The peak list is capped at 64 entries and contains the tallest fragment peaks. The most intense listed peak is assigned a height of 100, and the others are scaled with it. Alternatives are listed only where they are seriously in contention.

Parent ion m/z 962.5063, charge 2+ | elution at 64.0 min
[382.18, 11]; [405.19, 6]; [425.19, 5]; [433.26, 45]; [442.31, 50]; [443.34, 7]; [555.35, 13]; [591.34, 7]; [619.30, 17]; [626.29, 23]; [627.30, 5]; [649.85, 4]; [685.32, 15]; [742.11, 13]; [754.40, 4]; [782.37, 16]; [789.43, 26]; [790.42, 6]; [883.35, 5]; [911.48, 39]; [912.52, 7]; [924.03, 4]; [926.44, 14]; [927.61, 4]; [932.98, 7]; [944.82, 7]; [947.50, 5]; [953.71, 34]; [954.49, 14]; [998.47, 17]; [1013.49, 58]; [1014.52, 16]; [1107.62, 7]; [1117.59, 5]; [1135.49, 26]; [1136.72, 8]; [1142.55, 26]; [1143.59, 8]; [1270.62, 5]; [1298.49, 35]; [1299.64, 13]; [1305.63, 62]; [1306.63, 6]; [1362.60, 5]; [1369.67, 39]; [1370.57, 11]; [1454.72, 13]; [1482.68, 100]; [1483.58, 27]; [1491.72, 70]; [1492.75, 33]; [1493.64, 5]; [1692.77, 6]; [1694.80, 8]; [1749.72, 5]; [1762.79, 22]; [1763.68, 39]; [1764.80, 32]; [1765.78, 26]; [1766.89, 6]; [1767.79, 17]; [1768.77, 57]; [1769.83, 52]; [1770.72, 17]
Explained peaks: 442.31 [y4]; 555.35 [y5 +L]; 626.29 [y6 +A]; 789.43 [y7 +Y]; 926.44 [y8 +H]; 1013.49 [y9 +S]; 1142.55 [y10 +E]; 1305.63 [y11 +Y]; 1491.72 [y12 +W]; 433.26 [b1 +[+304.2071]-Q]; 619.30 [b2 +W]; 782.37 [b3 +Y]; 911.48 [b4 +E]; 998.47 [b5 +S]; 1135.49 [b6 +H]; 1298.49 [b7 +Y]; 649.85 [b7 2+]; 1369.67 [b8 +A]; 685.32 [b8 2+]; 1482.68 [b9 +L]; 742.11 [b9 2+]; 1692.77 [b11 +PL]; 1749.72 [b12 +G]; 425.19 [y4-NH3]; 1117.59 [b6-H2O]; 405.19 [a1]; 591.34 [a2]; 754.40 [a3]; 883.35 [a4]; 1107.62 [a6]; 1270.62 [a7]; 1454.72 [a9]; 953.71 [precursor-H2O 2+]; 443.34 [y4 iso1]; 627.30 [y6 iso1]; 790.42 [y7 iso1]; 912.52 [b4 iso1]; 927.61 [y8 iso1]; 1014.52 [y9 iso1]; 1143.59 [y10 iso1]; 1299.64 [b7 iso1]; 1306.63 [y11 iso1]; 1370.57 [b8 iso1]; 1483.58 [b9 iso1]; 1492.75 [y12 iso1]
Candidate: [+304.2071]-QWYESHYALPLGR, confident
Modifications: a TMTpro tag on the N-terminus
Formula: C84[13C]7H131N21[15N]2O23
Monoisotopic mass: 1922.9964 Da
Share of listed intensity explained: 73%
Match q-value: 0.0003
Source protein: Small ribosomal subunit protein eS8 (RPS8, P62241)
Location: 111-123

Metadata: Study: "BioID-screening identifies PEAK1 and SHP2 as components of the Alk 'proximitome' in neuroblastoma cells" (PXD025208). The biological material was derived from Homo sapiens. Sample details: strain: neuroblastoma cell line expressing inducible ALK-BirA*; material: cells; extract: streptavidin pull-down of biotinylated proteins. The peptides result from digestion with trypsin. The spectra come from Orbitrap Fusion Lumos, and fragmentation was by CID. Fragment masses are of low resolution, good to about 0.5 m/z.